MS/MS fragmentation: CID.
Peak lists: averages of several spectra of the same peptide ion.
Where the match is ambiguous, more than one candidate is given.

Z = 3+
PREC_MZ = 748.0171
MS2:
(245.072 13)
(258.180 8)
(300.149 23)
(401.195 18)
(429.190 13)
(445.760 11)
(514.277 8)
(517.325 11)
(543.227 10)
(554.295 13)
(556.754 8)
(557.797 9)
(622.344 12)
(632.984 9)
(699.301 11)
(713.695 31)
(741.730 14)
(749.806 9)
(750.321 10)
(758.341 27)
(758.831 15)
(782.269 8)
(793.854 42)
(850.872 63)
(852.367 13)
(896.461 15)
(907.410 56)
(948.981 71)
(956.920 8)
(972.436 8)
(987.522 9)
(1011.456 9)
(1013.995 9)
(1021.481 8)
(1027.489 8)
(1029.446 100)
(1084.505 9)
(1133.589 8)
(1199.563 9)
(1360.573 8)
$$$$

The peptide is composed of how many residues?
20 residues in total.

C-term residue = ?
That is lysine (K).

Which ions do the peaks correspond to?
517.325 y4 | 896.461 y7 +TYD | 1027.489 y8 +M | 1084.505 y9 +G | 1199.563 y10 +D | 758.341 y13²⁺ +GVC[+57.0215] | 793.854 y14²⁺ +A | 850.872 y15²⁺ +N | 907.410 y16²⁺ +I | 1029.446 y18²⁺ +DE | 300.149 b3 +ALD | 429.190 b4 +E | 258.180 y2-NH3 | 749.806 y13-NH3²⁺ | 401.195 a4 | 245.072 internal DE | 758.831 y13²⁺ M+1

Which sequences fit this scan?
* ALDEINAGVC[+57.0215]DGMTYDEIKK, 99%